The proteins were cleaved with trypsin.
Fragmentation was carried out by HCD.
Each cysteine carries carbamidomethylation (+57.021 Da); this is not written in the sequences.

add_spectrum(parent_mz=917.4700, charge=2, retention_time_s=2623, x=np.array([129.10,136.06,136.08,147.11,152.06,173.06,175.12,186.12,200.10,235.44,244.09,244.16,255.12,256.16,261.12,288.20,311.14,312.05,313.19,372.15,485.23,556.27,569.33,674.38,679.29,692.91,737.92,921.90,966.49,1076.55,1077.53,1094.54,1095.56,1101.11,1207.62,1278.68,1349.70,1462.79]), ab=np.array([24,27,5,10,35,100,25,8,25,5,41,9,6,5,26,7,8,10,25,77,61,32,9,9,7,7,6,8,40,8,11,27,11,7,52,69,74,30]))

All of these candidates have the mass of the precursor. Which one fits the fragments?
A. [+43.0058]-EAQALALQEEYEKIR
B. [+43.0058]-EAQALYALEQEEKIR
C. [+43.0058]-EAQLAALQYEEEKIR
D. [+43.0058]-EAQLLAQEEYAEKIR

Answer C: [+43.0058]-EAQLAALQYEEEKIR.

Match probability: 99%
Peak assignments:
- Imm-Y, 136.08
- b1+, 173.06
- y1+, 175.12
- int(AQ), 200.10
- b2+, 244.09
- y2+, 288.20
- int(AQL), 313.19
- b3+, 372.15
- b4+, 485.23
- b5+, 556.27
- y5+, 674.38
- y7+, 966.49
- y8-H2O+, 1076.55
- y8-NH3+, 1077.53
- y8+, 1094.54
- y9+, 1207.62
- y10+, 1278.68
- y11+, 1349.70
- y12+, 1462.79